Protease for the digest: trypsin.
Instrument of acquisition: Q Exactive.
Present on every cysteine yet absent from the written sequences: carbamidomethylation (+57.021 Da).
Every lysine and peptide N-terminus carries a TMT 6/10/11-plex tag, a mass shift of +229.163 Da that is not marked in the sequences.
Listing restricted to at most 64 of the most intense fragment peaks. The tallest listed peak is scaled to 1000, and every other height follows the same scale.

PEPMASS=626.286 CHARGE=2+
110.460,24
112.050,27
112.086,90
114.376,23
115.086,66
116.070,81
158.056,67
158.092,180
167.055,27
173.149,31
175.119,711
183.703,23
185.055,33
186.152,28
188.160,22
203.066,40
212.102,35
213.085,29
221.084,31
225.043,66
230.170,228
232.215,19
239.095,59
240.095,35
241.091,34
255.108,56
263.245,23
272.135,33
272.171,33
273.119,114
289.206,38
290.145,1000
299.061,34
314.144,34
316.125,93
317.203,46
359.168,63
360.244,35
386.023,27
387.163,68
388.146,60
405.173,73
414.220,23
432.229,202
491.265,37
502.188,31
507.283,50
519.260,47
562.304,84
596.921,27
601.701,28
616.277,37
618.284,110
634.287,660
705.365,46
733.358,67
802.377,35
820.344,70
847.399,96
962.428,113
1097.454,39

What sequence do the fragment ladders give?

The precursor has m/z 626.286 and charge 2+, which gives a neutral mass of 1250.557 Da.

Stepping through the y ions from the C-terminus, beginning from water plus a proton (19.018):
y1 175.119: +156.101 = R
y2 290.145: +115.026 = D
y3 405.173: +115.028 = a gap consistent with D
y5 618.284: +213.111 = possibly G + R, or N + V
y7 820.344: +202.060 = possibly A + M, or D + S
From the final y ion to the whole peptide (MH+): 431.22 = possibly A + M, or D + S, after taking off the terminal +229.16

Take a proton (1.007) as the start and read the b series from the N-terminus:
b1 317.203: +316.196 = S with the terminal +229.16
b2 432.229: +115.026 = D
b3 519.260: +87.031 = S
b4 634.287: +115.027 = D
b5 733.358: +99.071 = V
b6 847.399: +114.041 = N
b7 962.428: +115.029 = a gap consistent with D
Subtracting water and the last b ion from MH+: 271.13 = possibly D + R

Together the steps give SDSDVN<gap 115.029>DR, with each open stretch written as its mass.

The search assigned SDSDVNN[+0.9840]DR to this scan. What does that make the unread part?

115.029: N[+0.9840], 115.027 by calculation
Its calculated mass is 1250.558 Da, and the precursor gives 1250.557.

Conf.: 99%
Assignments:
175.119,y1
290.145,y2
405.173,y3
618.284,y5
820.344,y7
317.203,b1
432.229,b2
519.260,b3
634.287,b4
733.358,b5
847.399,b6
962.428,b7
158.092,y1-NH3
272.135,y2-H2O
273.119,y2-NH3
387.163,y3-H2O
388.146,y3-NH3
502.188,y4-NH3
414.220,b2-H2O
616.277,b4-H2O
289.206,a1
491.265,a3
705.365,a5
185.055,int DS-H2O
203.066,int DS
112.086,immonium R-NH3
230.170,whole tag